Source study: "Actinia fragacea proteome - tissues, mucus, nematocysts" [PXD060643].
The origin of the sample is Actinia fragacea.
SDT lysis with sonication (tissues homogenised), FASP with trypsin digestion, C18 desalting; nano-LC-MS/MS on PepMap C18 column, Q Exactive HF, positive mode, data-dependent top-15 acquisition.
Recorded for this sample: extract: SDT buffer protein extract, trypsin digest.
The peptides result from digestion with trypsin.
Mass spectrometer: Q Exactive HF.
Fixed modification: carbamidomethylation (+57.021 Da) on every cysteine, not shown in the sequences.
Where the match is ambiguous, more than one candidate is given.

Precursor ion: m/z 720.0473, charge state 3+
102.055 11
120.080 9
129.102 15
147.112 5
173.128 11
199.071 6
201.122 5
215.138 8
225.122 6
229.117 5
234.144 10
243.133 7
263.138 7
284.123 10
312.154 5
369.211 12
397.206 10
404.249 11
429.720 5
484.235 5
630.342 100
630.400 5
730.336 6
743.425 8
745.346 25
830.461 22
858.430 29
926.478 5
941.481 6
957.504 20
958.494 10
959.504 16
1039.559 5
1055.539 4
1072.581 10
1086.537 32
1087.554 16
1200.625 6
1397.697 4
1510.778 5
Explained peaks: 630.342 = y(6), 1086.537 = b(9), 858.430 = b(7), 745.346 = b(6), 830.461 = y(8), 957.504 = b(8), 959.504 = y(9), 129.102 = y(1)-H2O, 102.055 = immonium E, 404.249 = y(4), 173.128 = internal SI-CO, 284.123 = internal PEG, 397.206 = internal IPEG, 234.144 = y(2), 1072.581 = y(10), 120.080 = immonium F, 743.425 = y(7), 215.138 = internal EL-CO, 243.133 = internal EL, 941.481 = y(9)-H2O, 225.122 = internal EL-H2O, 730.336 = internal PDFEQL, 484.235 = internal PEGIS, 229.117 = internal VE, 429.720 = b(7)++, 147.112 = y(1), 201.122 = internal SI, 1510.778 = b(13)-H2O, 1397.697 = b(12)-H2O
Peptide call: KPDFEQLVELESIPEGISK - 99%
PTMs: none
Chemical formula: C97H156N22O33
Calculated mass: 2157.1205 Da
Share of listed intensity explained: 84%